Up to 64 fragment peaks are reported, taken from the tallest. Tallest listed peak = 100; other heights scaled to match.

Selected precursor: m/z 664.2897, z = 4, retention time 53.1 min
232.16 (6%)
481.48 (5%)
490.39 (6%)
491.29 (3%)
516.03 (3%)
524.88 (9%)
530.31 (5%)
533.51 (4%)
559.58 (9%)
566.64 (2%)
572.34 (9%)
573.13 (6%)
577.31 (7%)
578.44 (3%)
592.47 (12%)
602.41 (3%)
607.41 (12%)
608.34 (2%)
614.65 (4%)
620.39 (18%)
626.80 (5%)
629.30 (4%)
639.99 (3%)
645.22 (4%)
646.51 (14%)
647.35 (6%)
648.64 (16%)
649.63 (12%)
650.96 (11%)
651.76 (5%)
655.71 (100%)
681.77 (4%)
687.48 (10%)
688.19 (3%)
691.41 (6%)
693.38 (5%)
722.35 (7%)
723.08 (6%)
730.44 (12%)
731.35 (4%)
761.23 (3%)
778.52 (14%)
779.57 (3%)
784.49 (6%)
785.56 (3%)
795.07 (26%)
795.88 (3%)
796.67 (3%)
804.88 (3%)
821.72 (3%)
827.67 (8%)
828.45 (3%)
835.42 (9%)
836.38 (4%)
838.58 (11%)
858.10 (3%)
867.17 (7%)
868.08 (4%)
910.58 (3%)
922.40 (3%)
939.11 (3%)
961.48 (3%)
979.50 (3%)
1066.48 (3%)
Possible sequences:
  SHISPSRESGEEYESGSGSNSWER | 99%
Modified residues: none
Molecular formula: C108H160N34O45
Share of listed intensity explained: 48%
Backbone bonds with an ion: 9 of 23
Source protein: Filaggrin-2 (FLG2, Q5D862)
Location: 211-234
Organism: Homo sapiens
Labelled peaks:
- b19+++, 655.71
- b14++, 795.07
- y6+, 778.52
- b17+++, 607.41
- b13++, 730.44
- b15++, 838.58
- b15+++, 559.58
- y7+, 835.42
- b23+++, 827.67
- y4+, 577.31
- y5+, 691.41
- y7+ 13C, 836.38
- y9+, 979.50
- b18++, 939.11
- y6+ 13C, 779.57
- y9-H2O+, 961.48
- y8+, 922.40
- y4+ 13C, 578.44
- b17++, 910.58
- y10+, 1066.48

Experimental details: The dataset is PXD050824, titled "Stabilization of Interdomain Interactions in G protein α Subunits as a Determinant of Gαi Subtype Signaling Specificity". Taxon: Homo sapiens. enzyme=trypsin. Recorded with CID fragmentation (instrument: Orbitrap Fusion). Expect fragment mass errors of up to 0.5 m/z.